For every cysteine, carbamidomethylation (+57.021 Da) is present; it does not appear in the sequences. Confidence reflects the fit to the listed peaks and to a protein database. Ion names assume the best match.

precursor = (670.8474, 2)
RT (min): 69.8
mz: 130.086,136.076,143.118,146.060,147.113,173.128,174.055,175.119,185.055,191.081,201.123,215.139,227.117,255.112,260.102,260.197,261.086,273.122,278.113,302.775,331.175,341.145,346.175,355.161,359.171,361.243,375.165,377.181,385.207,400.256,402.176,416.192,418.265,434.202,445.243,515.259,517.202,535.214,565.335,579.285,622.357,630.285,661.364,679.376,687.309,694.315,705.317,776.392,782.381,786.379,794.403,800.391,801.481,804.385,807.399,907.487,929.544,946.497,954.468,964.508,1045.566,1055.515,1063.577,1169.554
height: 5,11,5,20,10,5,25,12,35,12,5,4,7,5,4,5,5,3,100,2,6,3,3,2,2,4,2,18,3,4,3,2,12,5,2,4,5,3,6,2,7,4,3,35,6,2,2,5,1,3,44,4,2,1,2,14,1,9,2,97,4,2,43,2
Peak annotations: 147.113 (y_1 +K), 260.197 (y_2 +I), 361.243 (y_3 +T), 418.265 (y_4 +G), 565.335 (y_5 +F), 622.357 (y_6 +G), 679.376 (y_7 +G), 794.403 (y_8 +D), 907.487 (y_9 +L), 964.508 (y_10 +G), 1063.577 (y_11 +V), 278.113 (b_2 +SW[Trp->Kynurenin]), 377.181 (b_3 +V), 434.202 (b_4 +G), 130.086 (y_1-NH3), 400.256 (y_4-H2O), 661.364 (y_7-H2O), 776.392 (y_8-H2O), 445.243 (y_9-H2O^2), 946.497 (y_10-H2O), 1045.566 (y_11-H2O), 260.102 (b_2-H2O), 359.171 (b_3-H2O), 416.192 (b_4-H2O), 215.139 (int. TI), 385.207 (int. VGLD)
Sequences that fit:
1. SW[Trp->Kynurenin]VGLDGGFGTIK (prob. 0.90)
Modifications: oxidation to kynurenine on W2; Molecular formula: C61H93N15O19; Calculated mass: 1339.6772 Da; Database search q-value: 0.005; Neutral mass: 1339.680 Da; Order not shown by the fragments: S1-W2

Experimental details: The peptides come from proteins digested with trypsin. Measured on Q Exactive.